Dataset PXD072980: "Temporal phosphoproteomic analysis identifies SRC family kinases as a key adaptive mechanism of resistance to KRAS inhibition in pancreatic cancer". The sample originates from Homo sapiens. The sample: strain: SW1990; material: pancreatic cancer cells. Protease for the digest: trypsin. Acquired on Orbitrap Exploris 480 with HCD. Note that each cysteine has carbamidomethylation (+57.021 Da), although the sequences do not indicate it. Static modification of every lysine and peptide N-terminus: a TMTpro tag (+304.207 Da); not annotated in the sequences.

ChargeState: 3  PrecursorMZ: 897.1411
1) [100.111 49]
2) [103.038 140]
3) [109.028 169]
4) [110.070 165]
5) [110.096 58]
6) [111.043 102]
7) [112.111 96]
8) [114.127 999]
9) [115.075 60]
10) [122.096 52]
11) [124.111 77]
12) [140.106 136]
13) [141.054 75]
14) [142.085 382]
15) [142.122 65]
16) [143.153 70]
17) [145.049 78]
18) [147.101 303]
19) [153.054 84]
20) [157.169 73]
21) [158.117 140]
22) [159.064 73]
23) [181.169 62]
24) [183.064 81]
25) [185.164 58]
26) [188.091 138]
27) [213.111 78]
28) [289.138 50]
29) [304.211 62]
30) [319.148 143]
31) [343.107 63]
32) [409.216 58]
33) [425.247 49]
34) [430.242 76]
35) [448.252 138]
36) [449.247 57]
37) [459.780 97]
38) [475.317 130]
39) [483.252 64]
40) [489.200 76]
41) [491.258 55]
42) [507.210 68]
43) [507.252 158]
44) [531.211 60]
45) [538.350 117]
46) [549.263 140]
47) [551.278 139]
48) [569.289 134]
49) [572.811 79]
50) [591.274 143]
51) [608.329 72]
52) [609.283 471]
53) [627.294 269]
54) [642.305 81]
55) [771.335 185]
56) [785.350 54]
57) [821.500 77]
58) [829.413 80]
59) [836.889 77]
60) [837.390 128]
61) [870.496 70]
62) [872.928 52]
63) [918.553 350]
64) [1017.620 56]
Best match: GLPPSNHHAVY(+79.97)DVPPSVSK
ID confidence: very likely, 90%
Other contenders: none close
Formula: C106[13C]14H188N27[15N]4O36P
Theoretical neutral mass: 2688.3922 Da
Mass error: +3.4 ppm
Explained intensity: 18%
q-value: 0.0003
Protein: Breast cancer anti-estrogen resistance protein 1 (BCAR1, P56945)
Location: 296-314
Species: Homo sapiens
Observed mass: 2688.401 Da
Order not fixed by the main ion series: G1-L2, P3-N6, V10-D12, P15-V17, S18-K19
Peaks accounted for: immonium H 110.070; y6(2+) 459.780; b2 475.317; y2 538.350; b8(2+) 572.811; b9(2+) 608.329; y5 821.500; b12(2+) 836.889; b12(2+)+i 837.390; b6 870.496; y6 918.553; y7 1017.620